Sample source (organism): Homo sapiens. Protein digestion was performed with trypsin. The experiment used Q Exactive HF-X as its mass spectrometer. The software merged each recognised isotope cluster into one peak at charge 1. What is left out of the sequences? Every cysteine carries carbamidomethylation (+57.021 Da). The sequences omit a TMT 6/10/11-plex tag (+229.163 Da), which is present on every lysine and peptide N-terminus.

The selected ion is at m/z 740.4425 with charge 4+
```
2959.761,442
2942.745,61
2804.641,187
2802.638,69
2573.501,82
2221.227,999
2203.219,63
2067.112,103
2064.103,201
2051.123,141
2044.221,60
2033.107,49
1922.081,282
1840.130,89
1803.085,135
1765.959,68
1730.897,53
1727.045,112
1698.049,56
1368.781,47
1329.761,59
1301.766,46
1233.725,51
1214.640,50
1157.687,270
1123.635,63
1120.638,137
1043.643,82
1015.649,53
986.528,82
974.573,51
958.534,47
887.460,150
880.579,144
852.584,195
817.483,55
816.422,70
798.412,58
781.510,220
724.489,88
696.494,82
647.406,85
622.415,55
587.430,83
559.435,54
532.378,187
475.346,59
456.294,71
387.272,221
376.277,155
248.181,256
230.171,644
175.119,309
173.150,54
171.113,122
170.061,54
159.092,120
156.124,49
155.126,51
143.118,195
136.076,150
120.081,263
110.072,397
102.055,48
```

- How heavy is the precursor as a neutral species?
  That works out to 2957.741 Da: (m/z − 1.00728) × 4.

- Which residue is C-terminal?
  R, arginine.

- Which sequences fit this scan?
  KHGVYNPNKIFGVTTLDIVR
Reliability: 99%

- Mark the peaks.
  230.171 tag ion | 110.072 H immonium | 175.119 y1 | 1157.687 b6 | 120.081 F immonium | 387.272 y3 | 781.510 b3 | 852.584 a4 | 136.076 Y immonium | 880.579 b4 | 1120.638 y10 | 724.489 b2 | 587.430 b1 | 696.494 a2 | 1043.643 b5 | 817.483 y7 | 559.435 a1 | 1015.649 a5 | 1233.725 y11 | 1368.781 b8

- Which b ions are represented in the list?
  b1, b2, b3, b4, b5, b6 and b8.

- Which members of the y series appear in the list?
  y1, y3, y7, y10 and y11.